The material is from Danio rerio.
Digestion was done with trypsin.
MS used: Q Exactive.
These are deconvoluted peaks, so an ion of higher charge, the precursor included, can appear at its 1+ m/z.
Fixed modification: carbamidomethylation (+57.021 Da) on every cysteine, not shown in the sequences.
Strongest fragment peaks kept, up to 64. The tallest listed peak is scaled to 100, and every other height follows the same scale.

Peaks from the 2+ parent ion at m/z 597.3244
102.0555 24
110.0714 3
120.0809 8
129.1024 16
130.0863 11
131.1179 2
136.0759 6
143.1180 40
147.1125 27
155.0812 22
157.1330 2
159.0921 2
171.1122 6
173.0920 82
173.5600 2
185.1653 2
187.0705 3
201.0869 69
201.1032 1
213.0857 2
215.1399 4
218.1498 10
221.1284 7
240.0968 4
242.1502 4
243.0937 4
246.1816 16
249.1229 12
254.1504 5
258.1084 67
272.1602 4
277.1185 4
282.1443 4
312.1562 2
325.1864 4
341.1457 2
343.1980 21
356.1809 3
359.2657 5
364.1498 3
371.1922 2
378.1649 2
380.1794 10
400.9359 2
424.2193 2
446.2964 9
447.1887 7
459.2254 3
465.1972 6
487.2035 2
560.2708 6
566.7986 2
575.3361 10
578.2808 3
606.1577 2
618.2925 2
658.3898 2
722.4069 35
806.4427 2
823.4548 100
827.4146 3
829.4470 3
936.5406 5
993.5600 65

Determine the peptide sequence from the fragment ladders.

The precursor ion at m/z 597.3244 carries charge 2+, so its neutral mass is 1192.634 Da.

Here is the y series, read from the C-terminus and starting from water plus a proton (19.018):
y1 147.1125: +128.0947 = K
y2 246.1816: +99.0691 = V
y3 359.2657: +113.0841 = L/I
y4 446.2964: +87.0307 = S
y5 575.3361: +129.0397 = E
y6 722.4069: +147.0708 = F
y7 823.4548: +101.0479 = T
y8 936.5406: +113.0858 = L/I
y9 993.5600: +57.0194 = G
Beyond the last y ion, up to the whole peptide (MH+): 200.08 = possibly A + E (order not shown)

b-ion series, N-terminus onward, starting at 1.007 (a proton):
b2 201.0869: +200.0796 = possibly A + E (order not shown)
b3 258.1084: +57.0215 = G
b4 371.1922: +113.0838 = L/I

Putting the steps together: {200.0796}GLTFESLVK. This is not a full sequence. Mass does not tell L from I, so L stands for either.

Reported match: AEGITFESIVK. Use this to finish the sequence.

200.0796 = AE (calculated 200.080)
Its calculated mass is 1192.634 Da, and the precursor gives 1192.634.

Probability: 99%
Peak identities:
823.45 → y(7)
173.09 → a(2)
201.09 → b(2)
258.11 → b(3)
993.56 → y(9)
143.12 → int. GI-CO
722.41 → y(6)
147.11 → y(1)
102.06 → imm E
343.20 → a(4)
129.10 → y(1)-H2O
246.18 → y(2)
249.12 → int. TF
130.09 → y(1)-NH3
575.34 → y(5)
446.30 → y(4)
120.08 → imm F
221.13 → int. TF-CO
465.20 → int. TFES
171.11 → int. GI
936.54 → y(8)
254.15 → int. GIT-H2O
359.27 → y(3)
272.16 → int. GIT
240.10 → b(3)-H2O
215.14 → int. IT
277.12 → int. FE
187.07 → int. EG
364.15 → int. FES
378.16 → int. TFE
371.19 → b(4)